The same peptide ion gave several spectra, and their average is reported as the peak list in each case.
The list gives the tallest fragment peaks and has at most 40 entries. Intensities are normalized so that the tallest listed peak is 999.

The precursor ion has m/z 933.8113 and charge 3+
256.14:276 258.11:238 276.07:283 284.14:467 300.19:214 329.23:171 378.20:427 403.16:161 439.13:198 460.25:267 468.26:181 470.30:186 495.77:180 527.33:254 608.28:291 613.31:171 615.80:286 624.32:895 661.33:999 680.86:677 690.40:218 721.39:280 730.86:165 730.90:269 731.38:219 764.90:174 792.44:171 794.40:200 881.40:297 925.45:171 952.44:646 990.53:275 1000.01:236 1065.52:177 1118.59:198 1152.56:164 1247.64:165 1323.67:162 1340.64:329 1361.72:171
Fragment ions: 378.20 [y4]; 608.28 [y6 +TE]; 881.40 [y8 +C(+57.02)L]; 952.44 [y9 +A]; 1065.52 [y10 +L]; 1152.56 [y11 +S]; 1340.64 [y13 +ST]; 470.30 [b4]; 527.33 [b5 +G]; 690.40 [b6 +Y]; 460.25 [b8^2 +TQ]; 990.53 [b9 +A]; 495.77 [b9^2]; 1118.59 [b10 +Q]; 1247.64 [b11 +E]; 624.32 [b11^2]; 680.86 [b12^2 +L]; 615.80 [b11-17^2]; 764.90 [b14-18^2]; 329.23 [a3]; 258.11 [int(QE)]; 300.19 [int(LVS)]
Assignment: RLSIGYTQAQELVSTSLAC(+57.02)LTESGSK
Assignment confidence: 99%
Share of listed intensity explained: 58% | Bond coverage: 15 of 25 | Order taken from the database: R1-I4, T7-Q8, S14-T15, C19-L20, T21-E22, S23-K26

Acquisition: Sample: Zea mays. For these spectra the fragmentation method was CID.